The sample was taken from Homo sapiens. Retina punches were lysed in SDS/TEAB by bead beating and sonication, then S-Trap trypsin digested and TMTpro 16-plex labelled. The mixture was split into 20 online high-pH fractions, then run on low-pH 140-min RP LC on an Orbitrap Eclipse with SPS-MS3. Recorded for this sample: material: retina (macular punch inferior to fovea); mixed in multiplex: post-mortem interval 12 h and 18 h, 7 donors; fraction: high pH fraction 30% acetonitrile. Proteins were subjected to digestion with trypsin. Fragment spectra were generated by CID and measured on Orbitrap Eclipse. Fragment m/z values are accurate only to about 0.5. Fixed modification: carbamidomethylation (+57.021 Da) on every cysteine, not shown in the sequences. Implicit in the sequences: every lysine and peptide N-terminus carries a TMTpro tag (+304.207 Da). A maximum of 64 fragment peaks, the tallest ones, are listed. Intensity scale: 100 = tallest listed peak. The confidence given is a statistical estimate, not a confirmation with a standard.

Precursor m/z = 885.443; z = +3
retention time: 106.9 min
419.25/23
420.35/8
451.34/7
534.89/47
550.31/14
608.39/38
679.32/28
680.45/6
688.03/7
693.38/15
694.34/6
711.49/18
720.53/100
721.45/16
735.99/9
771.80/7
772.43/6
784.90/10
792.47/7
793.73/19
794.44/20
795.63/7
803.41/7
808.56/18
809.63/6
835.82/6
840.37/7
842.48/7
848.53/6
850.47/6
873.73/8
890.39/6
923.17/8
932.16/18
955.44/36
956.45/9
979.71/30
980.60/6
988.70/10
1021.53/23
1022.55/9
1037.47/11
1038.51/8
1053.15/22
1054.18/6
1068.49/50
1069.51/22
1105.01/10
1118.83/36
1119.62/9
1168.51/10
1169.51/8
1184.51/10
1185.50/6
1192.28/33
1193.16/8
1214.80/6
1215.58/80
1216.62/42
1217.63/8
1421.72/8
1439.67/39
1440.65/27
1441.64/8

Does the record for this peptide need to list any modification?
No modification to report.

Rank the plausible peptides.
SSDVFDIFPGTYQTLEMFPR
Estimated confidence: 99%
Other candidates: nothing close

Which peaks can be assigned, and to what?
y12 2+ 720.53, b8 1215.58, b7 1068.49, b7 2+ 534.89, b8 M+1 1216.62, y12 1439.67, b8 2+ 608.39, b17 2+ 1118.83, b6 955.44, b18 2+ 1192.28, b15-H2O 2+ 979.71, y5 679.32, y12 M+1 1440.65, y3 419.25, y8 1021.53, b16 2+ 1053.15, b7 M+1 1069.51, y13 2+ 793.73, y12-H2O 2+ 711.49, b12-H2O 2+ 808.56, b14 2+ 932.16, b4 693.38, y4 550.31, y13-H2O 2+ 784.90, y9 1184.51, b15 2+ 988.70, b11 2+ 735.99, y8 M+1 1022.55, b6 M+1 956.45, y12-H2O 1421.72, b14-H2O 2+ 923.17, y3 M+1 420.35, y6 792.47, b5 840.37, a2 451.34, y14 2+ 850.47, y9 M+1 1185.50, y5 M+1 680.45, b4 M+1 694.34

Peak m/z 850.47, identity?
It is y14 2+ at m/z 850.47: the last 14 residues (IFPGTYQTLEMFPR), charge 2+.

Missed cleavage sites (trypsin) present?
Count: 0.

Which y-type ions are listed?
y3, y4, y5, y6, y8, y9, y12, y13 and y14.